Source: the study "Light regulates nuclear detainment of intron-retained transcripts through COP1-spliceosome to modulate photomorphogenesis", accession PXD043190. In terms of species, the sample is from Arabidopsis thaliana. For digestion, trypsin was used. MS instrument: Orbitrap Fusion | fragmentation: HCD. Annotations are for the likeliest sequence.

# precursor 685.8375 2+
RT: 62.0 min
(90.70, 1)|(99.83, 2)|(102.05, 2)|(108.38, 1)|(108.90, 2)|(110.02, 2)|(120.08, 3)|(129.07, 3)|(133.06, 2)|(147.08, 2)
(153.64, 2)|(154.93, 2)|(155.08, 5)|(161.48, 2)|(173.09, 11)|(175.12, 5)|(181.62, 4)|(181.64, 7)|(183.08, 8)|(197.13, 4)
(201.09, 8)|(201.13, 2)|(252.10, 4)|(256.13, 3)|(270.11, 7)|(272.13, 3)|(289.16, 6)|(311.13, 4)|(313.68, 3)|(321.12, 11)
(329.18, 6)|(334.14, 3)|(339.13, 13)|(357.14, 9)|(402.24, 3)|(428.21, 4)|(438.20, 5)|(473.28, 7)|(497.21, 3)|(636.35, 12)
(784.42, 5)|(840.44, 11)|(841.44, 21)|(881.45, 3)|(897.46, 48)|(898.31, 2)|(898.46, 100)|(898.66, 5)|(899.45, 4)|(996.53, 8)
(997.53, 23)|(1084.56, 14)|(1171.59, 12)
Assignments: y1 +R (175.12); y2 +N (289.16); y3 +I (402.24); y4 +A (473.28); y5 +Y (636.35); y7 +GF (840.44); y8 +G (897.46); y9 +V (996.53); b2 +EA (201.09); y2-NH3 (272.13); b2-H2O (183.08); b3-H2O (270.11); b4-H2O (357.14); a1 (102.05); a2 (173.09); imm(F) (120.08)
Proposed peptides:
1. EASSVGGFYAINR (0.99)
Molecular formula: C60H91N17O20 | Calculated monoisotopic mass: 1369.6626 Da | Bonds covered: 9 of 12 | Peptide ends: one end was not made by the enzyme | Residues the ladder does not order: E1-A2, G7-F8